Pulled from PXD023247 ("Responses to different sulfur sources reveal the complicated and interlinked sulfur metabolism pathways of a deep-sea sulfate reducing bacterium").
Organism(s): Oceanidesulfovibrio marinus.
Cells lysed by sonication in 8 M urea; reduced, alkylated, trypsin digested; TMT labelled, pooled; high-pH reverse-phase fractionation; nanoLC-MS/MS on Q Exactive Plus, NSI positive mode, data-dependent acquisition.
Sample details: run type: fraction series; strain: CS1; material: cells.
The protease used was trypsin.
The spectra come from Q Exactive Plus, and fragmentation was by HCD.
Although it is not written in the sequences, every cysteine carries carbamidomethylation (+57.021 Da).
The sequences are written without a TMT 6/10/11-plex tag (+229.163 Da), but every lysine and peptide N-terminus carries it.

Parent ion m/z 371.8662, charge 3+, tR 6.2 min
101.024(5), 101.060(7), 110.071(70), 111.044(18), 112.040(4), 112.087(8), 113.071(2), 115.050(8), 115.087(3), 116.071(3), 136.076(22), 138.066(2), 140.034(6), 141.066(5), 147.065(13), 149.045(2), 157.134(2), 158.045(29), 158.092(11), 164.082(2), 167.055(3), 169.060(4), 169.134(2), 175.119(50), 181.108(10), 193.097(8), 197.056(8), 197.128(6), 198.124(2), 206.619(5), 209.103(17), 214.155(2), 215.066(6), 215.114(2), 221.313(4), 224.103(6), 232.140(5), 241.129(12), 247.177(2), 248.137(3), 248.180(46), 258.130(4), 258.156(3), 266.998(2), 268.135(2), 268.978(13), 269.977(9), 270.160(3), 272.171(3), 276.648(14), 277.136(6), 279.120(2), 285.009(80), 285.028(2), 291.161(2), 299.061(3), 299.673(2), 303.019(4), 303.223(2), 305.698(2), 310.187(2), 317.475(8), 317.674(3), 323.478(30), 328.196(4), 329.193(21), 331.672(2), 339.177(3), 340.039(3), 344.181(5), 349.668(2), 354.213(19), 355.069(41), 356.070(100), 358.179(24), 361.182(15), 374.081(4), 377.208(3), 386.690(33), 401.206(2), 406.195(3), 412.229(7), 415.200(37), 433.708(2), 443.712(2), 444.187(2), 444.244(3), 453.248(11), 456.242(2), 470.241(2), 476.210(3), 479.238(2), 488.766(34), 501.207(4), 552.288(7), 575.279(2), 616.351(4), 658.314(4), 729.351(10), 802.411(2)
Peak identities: y1 +R = 175.119, y3 +GE = 361.182, y4 +D = 476.210, y5 +V = 575.279, b3^2 +HAT = 270.160, b5^2 +VD = 377.208, b7^2 +GE = 470.241, y1-NH3 = 158.092, y6-H2O = 658.314, y7-H2O = 729.351, immonium H = 110.071, immonium R-NH3 = 112.087
Candidates:
1. HATVDGER (90%)
Mods: only the fixed ones
Chemical formula: C43[13C]4H77N14[15N]O16
Error: -0.9 ppm
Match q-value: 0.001
Precursor neutral mass: 1112.577 Da